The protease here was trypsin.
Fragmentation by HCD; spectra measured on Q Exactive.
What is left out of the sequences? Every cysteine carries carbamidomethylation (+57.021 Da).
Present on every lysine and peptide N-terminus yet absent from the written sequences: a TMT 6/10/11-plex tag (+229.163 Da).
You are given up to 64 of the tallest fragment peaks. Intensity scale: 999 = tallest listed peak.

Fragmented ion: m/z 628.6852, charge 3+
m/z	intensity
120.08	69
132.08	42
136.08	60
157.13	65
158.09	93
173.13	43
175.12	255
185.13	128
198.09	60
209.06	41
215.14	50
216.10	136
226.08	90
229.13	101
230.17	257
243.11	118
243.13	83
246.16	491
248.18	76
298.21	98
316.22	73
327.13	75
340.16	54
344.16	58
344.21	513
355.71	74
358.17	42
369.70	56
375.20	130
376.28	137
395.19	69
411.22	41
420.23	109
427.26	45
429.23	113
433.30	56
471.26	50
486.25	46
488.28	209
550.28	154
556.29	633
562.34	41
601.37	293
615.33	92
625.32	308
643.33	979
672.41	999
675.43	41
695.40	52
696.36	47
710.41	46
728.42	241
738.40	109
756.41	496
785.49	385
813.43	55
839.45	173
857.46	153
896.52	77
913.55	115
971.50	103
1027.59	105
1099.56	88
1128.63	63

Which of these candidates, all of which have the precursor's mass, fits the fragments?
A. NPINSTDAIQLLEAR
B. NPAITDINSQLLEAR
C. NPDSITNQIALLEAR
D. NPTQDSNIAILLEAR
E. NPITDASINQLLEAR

NPDSITNQIALLEAR, option C. The b and y ions that match come to 8 for A, 6 for B, 17 for C, 8 for D and 7 for E.

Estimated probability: 99%
Ions assigned: y1 (175.12), y2 (246.16), y3 (375.20), y4 (488.28), y5 (601.37), y6 (672.41), y7 (785.49), y8 (913.55), y9 (1027.59), y10 (1128.63), b1 (344.21), b3 (556.29), b4 (643.33), b5 (756.41), b6 (857.46), b7 (971.50), b8 (1099.56), y1-17 (158.09), y2-17 (229.13), y3-17 (358.17), y4-17 (471.26), y8-17 (896.52), b4-18 (625.32), b5-18 (738.40), b6-18 (839.45), a1 (316.22), a4 (615.33), a5 (728.42), internal-IA-28 (157.13), internal-IA (185.13), internal-TN-18 (198.09), internal-IT (215.14), internal-TN (216.10), internal-NQ (243.11), internal-LE (243.13), internal-IAL (298.21), internal-TNQ (344.16), internal-ALLE (427.26), intact tag (230.17)